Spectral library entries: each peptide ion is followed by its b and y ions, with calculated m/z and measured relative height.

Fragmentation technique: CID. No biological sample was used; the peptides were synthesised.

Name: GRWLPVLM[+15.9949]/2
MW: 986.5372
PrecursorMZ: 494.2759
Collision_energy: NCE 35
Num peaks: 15
166.053 27 y1
214.130 1 b2
279.137 50 y2
305.677 1 b5^2
355.211 1 b6^2
378.206 3 y3
400.209 1 b3
411.753 8 b7^2
475.258 100 y4
513.293 97 b4
588.343 1 y5
610.346 3 b5
709.414 61 b6
774.422 1 y6
822.498 71 b7

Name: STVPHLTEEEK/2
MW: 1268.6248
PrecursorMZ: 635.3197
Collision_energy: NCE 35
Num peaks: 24
189.087 1 b2
276.155 5 y2
288.155 1 b3
318.148 1 y5^2
318.179 1 b6^2
385.208 1 b4
405.198 2 y3
443.219 11 y7^2
491.746 100 y8^2
497.746 1 b9^2
522.267 1 b5
534.241 1 y4
541.280 16 y9^2
562.267 1 b10^2
591.804 1 y10^2
736.399 1 b7
748.372 9 y6
865.441 2 b8
885.431 4 y7
982.484 62 y8
994.484 8 b9
1081.552 2 y9
1123.527 3 b10
1182.600 1 y10

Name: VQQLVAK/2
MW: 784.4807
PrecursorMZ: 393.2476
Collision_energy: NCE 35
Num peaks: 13
147.113 4 y1
218.150 9 y2
228.134 35 b2
279.684 1 y5^2
317.218 7 y3
343.713 17 y6^2
356.193 6 b3
430.302 11 y4
469.277 4 b4
558.361 100 y5
568.345 6 b5
639.382 4 b6
686.420 15 y6

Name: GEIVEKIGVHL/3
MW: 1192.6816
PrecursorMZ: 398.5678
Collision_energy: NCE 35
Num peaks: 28
132.102 1 y1
184.618 1 y3^2
187.071 11 b2
213.129 1 y4^2
269.671 3 y5^2
300.155 6 b3
328.684 2 b6^2
333.719 3 y6^2
368.229 2 y3
385.226 3 b7^2
398.240 1 y7^2
399.224 1 b4
413.737 1 b8^2
425.251 9 y4
447.774 47 y8^2
463.271 1 b9^2
504.316 100 y9^2
528.266 1 b5
531.801 2 b10^2
538.335 3 y5
568.837 1 y10^2
656.361 2 b6
666.430 1 y6
769.445 1 b7
795.472 1 y7
826.467 1 b8
894.541 1 y8
1007.625 1 y9

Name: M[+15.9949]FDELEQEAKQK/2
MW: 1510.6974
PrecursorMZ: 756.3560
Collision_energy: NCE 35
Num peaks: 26
275.171 25 y2
295.111 39 b2
366.206 4 y6^2
403.266 25 y3
410.138 41 b3
474.303 97 y4
487.269 12 y8^2
539.181 46 b4
551.791 27 y9^2
603.346 43 y5
609.304 67 y10^2
619.274 9 b10^2
652.265 27 b5
683.303 32 b11^2
731.405 99 y6
781.307 17 b6
860.447 100 y7
909.366 27 b7
973.531 82 y8
1038.408 45 b8
1102.574 69 y9
1109.446 41 b9
1217.601 57 y10
1237.541 33 b10
1364.669 7 y11
1365.599 34 b11